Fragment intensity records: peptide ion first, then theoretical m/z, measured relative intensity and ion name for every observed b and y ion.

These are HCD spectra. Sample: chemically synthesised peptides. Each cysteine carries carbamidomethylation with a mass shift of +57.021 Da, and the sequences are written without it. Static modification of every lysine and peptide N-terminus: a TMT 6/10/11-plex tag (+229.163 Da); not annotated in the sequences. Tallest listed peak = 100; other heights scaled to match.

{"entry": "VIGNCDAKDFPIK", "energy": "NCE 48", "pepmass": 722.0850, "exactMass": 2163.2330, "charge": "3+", "m_z": [329.239,376.276,442.323,489.360,499.344,586.413,613.387,716.387,733.481,773.418,776.434,848.508,888.445,959.482], "int": [100,64,23,10,15,43,10,6,18,2,2,2,17,3], "assignment": ["b1","y1","b2","y2","b3","y3","b4","b9^2+","y4","b5","y9^2+","y5","b6","b7"]}

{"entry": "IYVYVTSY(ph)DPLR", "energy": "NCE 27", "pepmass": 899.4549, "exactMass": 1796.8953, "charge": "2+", "m_z": [175.119,343.254,385.256,506.318,605.386,743.312,768.449,830.344,867.518,931.392,968.565,1030.460,1193.524,1292.592,1413.654,1455.656], "int": [13,30,100,13,19,3,11,5,15,11,5,7,14,7,41,15], "assignment": ["y1","b1","y3","b2","b3","y5","b4","y6","b5","y7","b6","y8","y9","y10","b9","y11"]}

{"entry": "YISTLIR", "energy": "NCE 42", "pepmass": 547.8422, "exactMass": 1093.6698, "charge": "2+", "m_z": [175.119,288.203,393.234,401.287,502.335,506.318,589.367,593.350,694.397,702.451,807.481], "int": [100,7,37,5,4,19,13,25,60,16,25], "assignment": ["y1","y2","b1","y3","y4","b2","y5","b3","b4","y6","b5"]}

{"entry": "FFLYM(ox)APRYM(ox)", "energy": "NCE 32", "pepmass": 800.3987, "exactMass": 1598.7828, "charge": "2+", "m_z": [166.053,329.117,377.239,524.307,582.270,636.344,637.391,653.308,717.876,947.490,963.406,1018.527,1076.490,1223.559], "int": [9,20,100,64,20,38,66,17,16,22,11,24,9,11], "assignment": ["y1","y2","b1","b2","y4","b8^2+","b3","y5","b9^2+","b5","y7","b6","y8","y9"]}

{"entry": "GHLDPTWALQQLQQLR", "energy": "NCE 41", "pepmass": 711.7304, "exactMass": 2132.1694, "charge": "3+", "m_z": [175.119,212.629,269.171,287.192,288.203,326.684,375.211,416.262,424.251,425.735,518.774,537.335,544.320,554.293,652.362,657.404,749.414,785.463,850.462,913.521,1026.605,1036.541,1097.643,1107.578,1283.722], "int": [20,4,2,8,7,55,7,8,39,12,3,19,14,3,100,17,3,19,11,21,16,3,13,3,4], "assignment": ["y1","b2^2+","b3^2+","b1","y2","b4^2+","b5^2+","y3","b2","b6^2+","b7^2+","b3","y4","b8^2+","b4","y5","b5","y6","b6","y7","y8","b7","y9","b8","y10"]}

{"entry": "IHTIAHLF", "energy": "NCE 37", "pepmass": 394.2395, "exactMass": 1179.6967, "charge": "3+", "m_z": [166.086,240.660,279.170,291.184,343.254,347.726,383.245,416.229,480.313,487.266,581.361,600.350,694.445,765.482], "int": [48,35,6,41,100,10,15,8,70,6,92,4,59,69], "assignment": ["y1","b2^2+","y2","b3^2+","b1","b4^2+","b5^2+","y3","b2","y4","b3","y5","b4","b5"]}

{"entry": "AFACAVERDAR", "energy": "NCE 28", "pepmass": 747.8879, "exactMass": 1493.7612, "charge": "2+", "m_z": [175.119,246.156,301.207,361.183,448.276,517.284,519.313,567.800,597.788,625.313,646.327,660.832,679.344,750.381,816.432,849.449,976.463,978.492,1047.500,1194.568,1249.620], "int": [39,100,24,13,14,6,11,3,1,16,1,13,11,20,9,12,1,14,3,3,58], "assignment": ["y1","y2","b1","y3","b2","y4","b3","b8^2+","y10^2+","b9^2+","y5","b10^2+","b4","b5","y7","b6","y8","b7","y9","y10","b9"]}

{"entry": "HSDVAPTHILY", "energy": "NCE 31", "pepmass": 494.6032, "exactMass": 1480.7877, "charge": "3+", "m_z": [182.081,184.118,227.634,285.148,295.165,334.682,367.229,370.200,372.208,418.727,454.261,469.251,514.774,537.780,545.308,569.288,594.322,646.356,668.357,739.394,743.409,814.446,913.514,937.494], "int": [11,4,5,100,8,29,14,15,5,5,5,8,5,20,6,91,3,3,27,32,16,6,1,12], "assignment": ["y1","b1^2+","b2^2+","b3^2+","y2","b4^2+","b1","b5^2+","y6^2+","b6^2+","b2","b7^2+","y9^2+","b8^2+","y4","b3","b9^2+","y5","b4","b5","y6","y7","y8","b7"]}

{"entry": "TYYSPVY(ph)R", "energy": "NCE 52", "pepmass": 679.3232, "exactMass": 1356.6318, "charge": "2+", "m_z": [175.119,331.218,418.149,494.281,517.217,614.270,657.345,701.302,744.377], "int": [100,57,14,48,12,7,16,3,9], "assignment": ["y1","b1","y2","b2","y3","y4","b3","y5","b4"]}